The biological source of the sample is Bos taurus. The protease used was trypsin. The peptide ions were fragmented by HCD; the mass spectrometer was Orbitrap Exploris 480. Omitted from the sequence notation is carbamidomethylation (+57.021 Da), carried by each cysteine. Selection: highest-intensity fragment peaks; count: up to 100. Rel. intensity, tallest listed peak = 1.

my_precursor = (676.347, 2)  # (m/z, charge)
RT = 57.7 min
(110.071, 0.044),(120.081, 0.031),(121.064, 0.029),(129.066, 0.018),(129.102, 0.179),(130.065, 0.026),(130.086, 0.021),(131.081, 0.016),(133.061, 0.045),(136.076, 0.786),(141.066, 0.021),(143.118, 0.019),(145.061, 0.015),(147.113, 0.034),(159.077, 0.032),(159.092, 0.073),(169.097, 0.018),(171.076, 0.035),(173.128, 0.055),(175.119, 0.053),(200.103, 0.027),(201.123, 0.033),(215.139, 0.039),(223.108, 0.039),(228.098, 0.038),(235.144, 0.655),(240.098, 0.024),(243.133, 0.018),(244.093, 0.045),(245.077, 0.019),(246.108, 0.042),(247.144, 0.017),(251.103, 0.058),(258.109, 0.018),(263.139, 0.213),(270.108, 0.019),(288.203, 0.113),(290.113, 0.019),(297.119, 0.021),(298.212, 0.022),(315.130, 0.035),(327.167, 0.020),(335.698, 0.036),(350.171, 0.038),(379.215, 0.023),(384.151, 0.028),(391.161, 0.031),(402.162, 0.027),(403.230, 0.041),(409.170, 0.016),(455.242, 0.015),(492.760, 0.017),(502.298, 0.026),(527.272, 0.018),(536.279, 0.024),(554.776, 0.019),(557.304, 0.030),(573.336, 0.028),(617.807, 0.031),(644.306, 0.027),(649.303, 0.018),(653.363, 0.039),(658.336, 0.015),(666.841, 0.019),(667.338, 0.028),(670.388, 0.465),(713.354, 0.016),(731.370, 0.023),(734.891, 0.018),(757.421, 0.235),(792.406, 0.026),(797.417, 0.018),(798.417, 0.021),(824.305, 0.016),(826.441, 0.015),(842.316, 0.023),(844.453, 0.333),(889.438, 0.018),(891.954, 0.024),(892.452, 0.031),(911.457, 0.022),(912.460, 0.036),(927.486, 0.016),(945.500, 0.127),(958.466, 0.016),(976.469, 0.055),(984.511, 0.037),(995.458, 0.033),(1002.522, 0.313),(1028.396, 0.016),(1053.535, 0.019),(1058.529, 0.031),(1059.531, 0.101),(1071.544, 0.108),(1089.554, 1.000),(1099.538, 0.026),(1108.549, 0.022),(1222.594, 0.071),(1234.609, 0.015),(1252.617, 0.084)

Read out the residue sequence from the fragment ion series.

Since the precursor at m/z 676.347 has charge 2+, its neutral mass is 1350.679 Da.

y fragments, read from the C-terminus, starting with one water and one proton (19.018):
y2 288.203: +269.185 = a gap (could be L/I + R, in either order)
y3 403.230: +115.027 = D
y4 502.298: +99.068 = V
y5 573.336: +71.038 = A
y6 670.388: +97.052 = P
y7 757.421: +87.033 = S
y8 844.453: +87.032 = S
y9 945.500: +101.047 = T
y10 1002.522: +57.022 = G
y11 1089.554: +87.032 = S
y12 1252.617: +163.063 = Y
What remains between the final y ion and the whole peptide (MH+)? 99.07 = V

Here is the b series, read from the N-terminus and starting from a proton (1.007):
b2 263.139: +262.132 = a gap (could be V + Y, in either order)
b3 350.171: +87.032 = S

Partial sequence: VYSGTSSPAVD[gap 269.185].

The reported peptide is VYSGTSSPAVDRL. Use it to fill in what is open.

RL weighs 269.185, for the gap of 269.185.
Calculated mass 1350.678 Da; observed 1350.679 Da.

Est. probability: 99%
Annotation: 131.081 internal-GT-CO | 136.076 imm Y | 141.066 internal-GT-H2O | 145.061 internal-SG | 159.077 internal-GT | 169.097 internal-PA | 223.108 internal-YS-CO | 228.098 internal-SGT-H2O | 235.144 a2 | 246.108 internal-SGT | 251.103 internal-YS | 263.139 b2 | 288.203 y2 | 335.698 y6^2+ | 350.171 b3 | 379.215 y7^2+ | 403.230 y3 | 409.170 internal-YSGT | 492.760 y10-H2O^2+ | 502.298 y4 | 536.279 y11-H2O^2+ | 573.336 y5 | 617.807 y12-H2O^2+ | 653.363 y6-NH3 | 667.338 prec-H2O^2+ | 670.388 y6 | 757.421 y7 | 826.441 y8-H2O | 844.453 y8 | 927.486 y9-H2O | 945.500 y9 | 984.511 y10-H2O | 1002.522 y10 | 1071.544 y11-H2O | 1089.554 y11 | 1234.609 y12-H2O | 1252.617 y12